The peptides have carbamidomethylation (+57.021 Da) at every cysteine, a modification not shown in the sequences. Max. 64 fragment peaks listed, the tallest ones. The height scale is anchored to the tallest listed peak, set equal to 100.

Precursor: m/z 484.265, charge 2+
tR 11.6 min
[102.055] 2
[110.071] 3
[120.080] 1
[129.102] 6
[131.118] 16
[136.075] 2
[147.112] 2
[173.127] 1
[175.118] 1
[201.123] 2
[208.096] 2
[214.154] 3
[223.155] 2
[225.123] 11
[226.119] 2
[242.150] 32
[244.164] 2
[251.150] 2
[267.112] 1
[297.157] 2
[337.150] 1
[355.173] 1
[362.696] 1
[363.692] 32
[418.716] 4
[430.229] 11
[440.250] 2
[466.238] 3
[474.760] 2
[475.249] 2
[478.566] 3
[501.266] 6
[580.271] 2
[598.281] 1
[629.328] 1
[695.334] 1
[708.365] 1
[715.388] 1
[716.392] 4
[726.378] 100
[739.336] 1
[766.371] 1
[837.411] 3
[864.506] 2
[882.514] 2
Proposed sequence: IQPQAPGEK
Estimated confidence: secure, 99%
Mods: none
Elemental formula: C42H70N12O14
Taxon: Mus musculus
Precursor neutral mass: 966.515 Da
Annotation: 147.112 is y1, 430.229 is y4, 501.266 is y5, 629.328 is y6, 726.378 is y7, 363.692 is y7++, 242.150 is b2, 129.102 is y1-H2O, 708.365 is y7-H2O, 837.411 is y8-NH3, 418.716 is y8-H2O++, 225.123 is b2-NH3, 214.154 is a2, 226.119 is int QP, 297.157 is int PQA, 580.271 is int PQAPGE, 102.055 is imm E

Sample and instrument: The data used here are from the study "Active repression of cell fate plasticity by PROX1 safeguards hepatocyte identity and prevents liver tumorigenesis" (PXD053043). The sample analysed here came from Mus musculus. Sample conditions: strain: C57BL/6N; extract: nuclear lysate immunoprecipitation. The proteins underwent trypsin digestion. Instrument: Orbitrap Exploris 480 (fragmentation by HCD).